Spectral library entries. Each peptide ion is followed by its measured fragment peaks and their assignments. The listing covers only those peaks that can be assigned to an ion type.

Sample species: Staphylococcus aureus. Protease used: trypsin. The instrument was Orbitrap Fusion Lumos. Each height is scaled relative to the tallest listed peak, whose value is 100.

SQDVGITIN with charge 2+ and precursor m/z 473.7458
116.0339	3	y1-NH3
133.0603	100	y1
143.1175	3	int GI-CO
171.1124	3	int GI
187.1072	3	int DV-CO
187.1435	40	int IT-CO
197.1280	5	int IT-H2O
215.1019	4	int DV
215.1386	26	int IT
216.0974	23	b2
229.1176	5	y2-NH3
244.0926	5	int QD
246.1444	13	y2
254.1495	12	int GIT-H2O
272.1238	11	int DVG
272.1604	9	int GIT
313.1136	3	b3-H2O
314.0982	7	b3-NH3
330.1641	3	y3-NH3
331.1247	53	b3
343.1611	3	int QDV
347.1922	3	y3
371.2294	3	int VGIT
385.2076	4	int DVGI
402.1981	12	a4
412.1837	4	b4-H2O
430.1938	14	b4
459.2198	4	a5
469.2046	9	b5-H2O
487.2151	21	b5
572.3046	5	a6
582.2909	5	b6-H2O
600.2987	9	b6
683.3363	14	b7-H2O
701.3468	7	b7
ID confidence: 99%

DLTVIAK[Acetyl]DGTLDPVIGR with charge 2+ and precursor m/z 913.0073
126.0910	6	imm. K(ac)-NH3
175.1174	8	y1
201.1228	14	a2
232.1393	13	y2
312.1544	33	b3-H2O
330.1664	18	b3
411.2242	26	b4-H2O
541.3456	100	y5
656.3718	10	y6
927.5231	35	y9
1042.5529	27	y10
1212.6582	34	y11
1283.6936	47	y12
1396.7705	34	y13
ID confidence: 90%